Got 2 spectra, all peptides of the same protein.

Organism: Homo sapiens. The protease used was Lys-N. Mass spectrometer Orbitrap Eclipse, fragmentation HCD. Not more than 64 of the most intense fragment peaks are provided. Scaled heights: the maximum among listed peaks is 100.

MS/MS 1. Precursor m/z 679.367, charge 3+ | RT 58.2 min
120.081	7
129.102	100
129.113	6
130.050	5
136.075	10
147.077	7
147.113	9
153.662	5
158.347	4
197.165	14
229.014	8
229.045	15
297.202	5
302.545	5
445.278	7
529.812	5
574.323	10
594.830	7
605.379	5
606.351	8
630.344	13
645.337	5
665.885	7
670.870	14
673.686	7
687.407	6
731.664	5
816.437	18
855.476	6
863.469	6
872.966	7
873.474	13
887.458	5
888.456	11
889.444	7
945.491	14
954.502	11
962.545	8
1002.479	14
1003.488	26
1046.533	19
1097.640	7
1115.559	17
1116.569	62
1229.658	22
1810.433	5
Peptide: KYLSLEQKTEELEGQIK (99%)
Fragment assignments:
- 147.113: y1
- 445.278: y4
- 574.323: y5
- 687.407: y6
- 816.437: y7
- 945.491: y8
- 1046.533: y9
- 872.966: y15++
- 954.502: y16++
- 129.102: y1-H2O
- 673.686: prec-NH3+++
- 136.075: Y immonium
- 873.474: y15++ iso1

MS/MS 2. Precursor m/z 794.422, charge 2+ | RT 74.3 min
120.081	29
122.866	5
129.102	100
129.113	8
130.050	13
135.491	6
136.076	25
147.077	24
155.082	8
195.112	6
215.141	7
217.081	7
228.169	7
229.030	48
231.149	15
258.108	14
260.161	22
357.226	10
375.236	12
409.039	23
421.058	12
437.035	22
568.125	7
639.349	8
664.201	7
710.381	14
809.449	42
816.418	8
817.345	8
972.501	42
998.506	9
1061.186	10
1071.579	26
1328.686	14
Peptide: KGPQEVAVYVQELQ (99%)
Fragment assignments:
- 147.077: y1
- 260.161: y2
- 639.349: b6
- 710.381: b7
- 809.449: b8
- 972.501: b9
- 1071.579: b10
- 1328.686: b12
- 130.050: y1-NH3
- 136.076: Y immonium

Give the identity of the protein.
Early endosome antigen 1 (EEA1, Q15075).

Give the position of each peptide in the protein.
KGPQEVAVYVQELQ (278-291), KYLSLEQKTEELEGQIK (717-733).

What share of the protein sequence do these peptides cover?
Sequence coverage is 2% (31 of 1411 residues).